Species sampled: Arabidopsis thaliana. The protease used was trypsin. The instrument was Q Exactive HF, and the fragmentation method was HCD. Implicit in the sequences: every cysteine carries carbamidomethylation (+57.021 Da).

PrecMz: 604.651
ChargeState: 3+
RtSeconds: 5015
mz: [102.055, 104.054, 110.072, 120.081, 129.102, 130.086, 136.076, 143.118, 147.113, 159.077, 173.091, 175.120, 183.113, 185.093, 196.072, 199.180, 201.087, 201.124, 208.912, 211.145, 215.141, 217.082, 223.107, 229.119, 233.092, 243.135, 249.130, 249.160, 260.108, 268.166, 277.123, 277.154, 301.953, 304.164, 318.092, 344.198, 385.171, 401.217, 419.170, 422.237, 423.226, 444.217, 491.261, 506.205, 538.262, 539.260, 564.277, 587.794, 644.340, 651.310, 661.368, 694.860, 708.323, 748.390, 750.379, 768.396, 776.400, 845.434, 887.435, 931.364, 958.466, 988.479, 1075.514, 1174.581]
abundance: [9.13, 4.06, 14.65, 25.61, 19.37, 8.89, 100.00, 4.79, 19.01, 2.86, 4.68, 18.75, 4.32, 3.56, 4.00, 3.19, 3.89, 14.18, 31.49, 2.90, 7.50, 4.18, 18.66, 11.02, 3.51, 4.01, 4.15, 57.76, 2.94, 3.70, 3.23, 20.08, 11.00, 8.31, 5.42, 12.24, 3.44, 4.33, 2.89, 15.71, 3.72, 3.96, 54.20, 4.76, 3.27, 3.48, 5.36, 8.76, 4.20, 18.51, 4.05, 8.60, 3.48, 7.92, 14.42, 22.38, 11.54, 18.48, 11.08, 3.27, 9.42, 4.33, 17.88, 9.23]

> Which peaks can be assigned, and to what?
102.055 imm(E)
110.072 imm(H)
120.081 imm(F)
136.076 imm(Y)
175.120 y1
185.093 int. SP
215.141 int. TL
249.160 a2
277.154 b2
304.164 y2
444.217 y7²⁺
538.262 y9²⁺
564.277 y4
587.794 y10²⁺
644.340 y11²⁺
651.310 y5
694.860 y12²⁺
750.379 y6
768.396 y13²⁺
887.435 y7
988.479 y8
1075.514 y9
1174.581 y10

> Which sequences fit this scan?
IYFTLVSTHVSPYER
P(correct): 99%

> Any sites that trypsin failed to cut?
The peptide contains none.